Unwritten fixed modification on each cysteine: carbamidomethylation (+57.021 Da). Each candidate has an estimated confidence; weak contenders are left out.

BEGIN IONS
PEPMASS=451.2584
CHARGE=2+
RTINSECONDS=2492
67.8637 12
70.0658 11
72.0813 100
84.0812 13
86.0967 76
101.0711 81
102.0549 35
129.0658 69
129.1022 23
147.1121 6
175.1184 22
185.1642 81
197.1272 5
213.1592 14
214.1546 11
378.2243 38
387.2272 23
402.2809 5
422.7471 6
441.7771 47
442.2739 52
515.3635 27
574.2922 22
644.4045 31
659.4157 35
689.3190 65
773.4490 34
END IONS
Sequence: GAEELRVK
Conf.: confident, 99%
Close rivals: -
Mods: none
Elemental formula: C38H68N12O13
Error: -0.7 ppm
Bond coverage: 6 of 7
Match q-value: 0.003
Order taken from the database: R6-V7
What each peak is:
  72.0813 imm V
  84.0812 imm K-NH3
  86.0967 imm L/I
  101.0711 a2
  102.0549 imm E
  129.0658 b2
  129.1022 y1-H2O
  147.1121 y1
  378.2243 y6-H2O^2
  387.2272 y6^2
  402.2809 y3
  422.7471 y7^2
  515.3635 y4
  644.4045 y5
  773.4490 y6

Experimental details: The origin of the sample is Pseudomonas putida KT2440. Sample details: strain: PaW85 (KT2440 isogenic); material: whole cells; genotype: rluA deletion; medium: M9 glucose + casamino acids; time: mid-log phase. Protein cleavage by trypsin. The measurements were made on LTQ Orbitrap XL.